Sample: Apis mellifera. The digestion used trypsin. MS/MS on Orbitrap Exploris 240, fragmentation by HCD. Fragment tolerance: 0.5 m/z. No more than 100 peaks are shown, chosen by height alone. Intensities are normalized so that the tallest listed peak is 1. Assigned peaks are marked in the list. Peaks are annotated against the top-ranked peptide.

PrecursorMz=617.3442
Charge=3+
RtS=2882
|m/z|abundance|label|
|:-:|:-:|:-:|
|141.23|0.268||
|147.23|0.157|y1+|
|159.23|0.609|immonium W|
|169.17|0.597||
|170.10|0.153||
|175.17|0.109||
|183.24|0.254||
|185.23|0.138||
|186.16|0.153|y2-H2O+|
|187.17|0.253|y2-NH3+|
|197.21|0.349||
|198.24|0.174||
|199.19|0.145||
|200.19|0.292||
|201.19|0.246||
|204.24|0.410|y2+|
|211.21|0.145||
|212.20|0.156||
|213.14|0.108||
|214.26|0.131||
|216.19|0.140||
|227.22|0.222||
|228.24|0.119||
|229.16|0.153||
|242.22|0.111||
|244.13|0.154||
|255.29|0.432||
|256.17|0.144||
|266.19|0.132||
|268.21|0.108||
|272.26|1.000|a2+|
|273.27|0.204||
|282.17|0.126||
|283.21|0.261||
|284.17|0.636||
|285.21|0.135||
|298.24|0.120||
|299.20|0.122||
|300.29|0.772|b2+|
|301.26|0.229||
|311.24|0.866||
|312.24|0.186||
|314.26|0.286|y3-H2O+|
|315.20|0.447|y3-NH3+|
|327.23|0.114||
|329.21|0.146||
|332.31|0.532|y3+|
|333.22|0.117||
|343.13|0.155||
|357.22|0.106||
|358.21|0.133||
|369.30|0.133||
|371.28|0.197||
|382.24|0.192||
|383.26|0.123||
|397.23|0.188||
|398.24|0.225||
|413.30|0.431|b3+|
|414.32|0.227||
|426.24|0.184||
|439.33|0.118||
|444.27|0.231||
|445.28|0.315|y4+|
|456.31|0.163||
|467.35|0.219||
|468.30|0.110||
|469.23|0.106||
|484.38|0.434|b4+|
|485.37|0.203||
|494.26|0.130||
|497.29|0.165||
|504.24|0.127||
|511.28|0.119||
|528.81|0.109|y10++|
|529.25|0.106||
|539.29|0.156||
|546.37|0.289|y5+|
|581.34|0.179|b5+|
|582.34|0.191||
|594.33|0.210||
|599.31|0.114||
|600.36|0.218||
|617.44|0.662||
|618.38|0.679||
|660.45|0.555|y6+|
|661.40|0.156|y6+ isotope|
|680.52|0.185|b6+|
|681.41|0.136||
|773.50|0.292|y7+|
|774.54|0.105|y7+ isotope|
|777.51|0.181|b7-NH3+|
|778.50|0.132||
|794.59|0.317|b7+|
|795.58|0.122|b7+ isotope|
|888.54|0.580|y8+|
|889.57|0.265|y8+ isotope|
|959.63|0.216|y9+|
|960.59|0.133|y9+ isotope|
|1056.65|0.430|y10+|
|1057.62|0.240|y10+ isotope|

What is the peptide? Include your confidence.
WLLAPVNPADINTIQGK
Certainty: 0.99